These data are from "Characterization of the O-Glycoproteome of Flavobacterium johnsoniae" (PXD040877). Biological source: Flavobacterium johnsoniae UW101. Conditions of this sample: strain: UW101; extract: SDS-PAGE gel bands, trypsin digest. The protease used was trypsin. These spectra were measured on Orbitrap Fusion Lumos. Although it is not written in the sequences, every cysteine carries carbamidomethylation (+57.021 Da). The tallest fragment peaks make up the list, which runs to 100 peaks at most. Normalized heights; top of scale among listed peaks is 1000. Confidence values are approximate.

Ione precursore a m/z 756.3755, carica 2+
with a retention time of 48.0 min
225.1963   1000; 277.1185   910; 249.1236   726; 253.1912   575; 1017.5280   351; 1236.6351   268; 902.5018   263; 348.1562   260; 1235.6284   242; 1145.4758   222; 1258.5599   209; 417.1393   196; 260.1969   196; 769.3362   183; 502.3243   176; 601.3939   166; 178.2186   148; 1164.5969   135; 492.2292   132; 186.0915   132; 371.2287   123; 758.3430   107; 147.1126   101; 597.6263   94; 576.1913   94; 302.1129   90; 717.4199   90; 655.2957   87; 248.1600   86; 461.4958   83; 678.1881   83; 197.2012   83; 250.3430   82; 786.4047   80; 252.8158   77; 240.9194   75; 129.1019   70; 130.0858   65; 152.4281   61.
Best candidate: FEAFDWDVLEIK
Chance of being right: 99%
Modifications: none; Chemical formula: C73H102N14O21; Calculated monoisotopic mass: 1510.7344 Da; Cleavages seen: 8 of 11; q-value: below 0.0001; Measured neutral mass: 1510.736 Da; Order not fixed by the main ion series: F1-E2, W6-D7, L9-E10
Ions assigned: {"y1 +K": 147.1126, "y2 +I": 260.1969, "y4 +LE": 502.3243, "y5 +V": 601.3939, "y7 +WD": 902.5018, "y8 +D": 1017.5280, "y9 +F": 1164.5969, "y10 +A": 1235.6284, "b2 +FE": 277.1185, "b3 +A": 348.1562, "y1-18": 129.1019, "y1-17": 130.0858, "y3-18": 371.2287, "a2": 249.1236, "int(DW)": 302.1129, "int(DWD)": 417.1393, "y10 isotope": 1236.6351}